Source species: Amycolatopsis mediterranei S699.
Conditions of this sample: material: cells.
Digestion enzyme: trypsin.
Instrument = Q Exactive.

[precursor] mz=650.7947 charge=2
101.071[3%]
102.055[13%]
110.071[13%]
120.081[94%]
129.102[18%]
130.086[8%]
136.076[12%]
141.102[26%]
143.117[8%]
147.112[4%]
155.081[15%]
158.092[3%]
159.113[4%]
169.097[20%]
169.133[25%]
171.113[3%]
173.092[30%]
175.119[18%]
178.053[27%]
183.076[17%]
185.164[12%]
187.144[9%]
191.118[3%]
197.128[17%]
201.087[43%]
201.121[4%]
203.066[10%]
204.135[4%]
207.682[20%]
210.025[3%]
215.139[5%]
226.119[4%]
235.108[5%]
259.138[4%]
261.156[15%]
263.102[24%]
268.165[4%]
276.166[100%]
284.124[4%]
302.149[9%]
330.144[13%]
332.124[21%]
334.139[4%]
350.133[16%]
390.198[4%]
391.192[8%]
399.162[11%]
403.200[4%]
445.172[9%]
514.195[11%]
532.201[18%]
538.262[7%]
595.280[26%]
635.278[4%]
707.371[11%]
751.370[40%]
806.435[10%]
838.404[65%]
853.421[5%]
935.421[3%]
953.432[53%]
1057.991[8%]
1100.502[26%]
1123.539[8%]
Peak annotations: 175.119 (y1 +R), 276.166 (y2 +T), 391.192 (y3 +D), 538.262 (y4 +F), 595.280 (y5 +G), 751.370 (y7 +VG), 838.404 (y8 +S), 953.432 (y9 +D), 1100.502 (y10 +F), 201.087 (b2 +EA), 158.092 (y1-NH3), 259.138 (y2-NH3), 635.278 (y6-NH3), 935.421 (y9-H2O), 183.076 (b2-H2O), 330.144 (b3-H2O), 445.172 (b4-H2O), 532.201 (b5-H2O), 102.055 (a1), 173.092 (a2), 203.066 (internal DS), 235.108 (internal FD-CO), 263.102 (internal FD), 332.124 (internal FDS-H2O), 334.139 (internal AFD), 350.133 (internal FDS), 120.081 (immonium F)
Potential peptides:
- EAFDSVGGFDTR, probability 0.99
Mods: none
Elemental formula: C56H81N15O21
Calculated monoisotopic mass: 1299.5731 Da
Matched intensity: 65%
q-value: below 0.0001
From protein: Glycosyl transferase (RAM_05160, A0A9R0U6D8)
Protein positions: 177-188
Taxon: Amycolatopsis mediterranei